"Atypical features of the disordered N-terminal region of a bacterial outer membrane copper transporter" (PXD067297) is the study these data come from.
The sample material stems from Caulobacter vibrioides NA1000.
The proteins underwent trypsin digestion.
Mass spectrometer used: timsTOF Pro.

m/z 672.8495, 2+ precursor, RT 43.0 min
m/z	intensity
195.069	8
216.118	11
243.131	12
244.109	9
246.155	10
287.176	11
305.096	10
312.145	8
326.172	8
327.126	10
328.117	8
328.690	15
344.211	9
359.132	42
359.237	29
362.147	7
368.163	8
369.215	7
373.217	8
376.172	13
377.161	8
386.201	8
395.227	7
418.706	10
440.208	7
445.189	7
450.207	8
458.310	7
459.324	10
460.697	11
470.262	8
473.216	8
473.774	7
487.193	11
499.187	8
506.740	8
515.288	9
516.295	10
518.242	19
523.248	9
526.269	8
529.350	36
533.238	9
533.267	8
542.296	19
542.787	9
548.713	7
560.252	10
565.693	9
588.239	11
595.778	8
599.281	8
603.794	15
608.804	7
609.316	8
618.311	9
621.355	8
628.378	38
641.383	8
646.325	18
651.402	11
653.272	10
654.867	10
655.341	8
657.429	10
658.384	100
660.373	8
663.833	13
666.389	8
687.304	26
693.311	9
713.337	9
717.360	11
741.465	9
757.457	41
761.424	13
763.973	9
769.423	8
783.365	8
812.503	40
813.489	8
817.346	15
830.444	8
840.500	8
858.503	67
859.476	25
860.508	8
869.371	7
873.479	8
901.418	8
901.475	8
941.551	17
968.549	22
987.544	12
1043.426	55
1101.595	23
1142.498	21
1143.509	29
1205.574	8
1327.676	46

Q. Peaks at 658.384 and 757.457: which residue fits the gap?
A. That is a gap of 99.073, so it matches valine (V) (residue mass 99.068).

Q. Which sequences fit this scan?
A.
- GWDQTVEAVIAR (confidence 99%)

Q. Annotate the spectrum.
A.
ion	m/z
y2	246.16
y3	359.24
y4	458.31
y5	529.35
y6	658.38
y7	757.46
y8	858.50
y10	1101.60
b2	244.11
b3	359.13
b4	487.19
b5	588.24
b6	687.30
y8-H2O	840.50
y9-H2O	968.55
y10-H2O++	542.30
y10-NH3++	542.79
b8-H2O	869.37
precursor-H2O++	663.83
Another precursor seems to contribute: AADFQAILAATPR, 2+, precursor 672.86. Ions: y3 373.22, b5 533.24, y6 628.38, b7 717.36, y7 741.47, b8 830.44, b9 901.48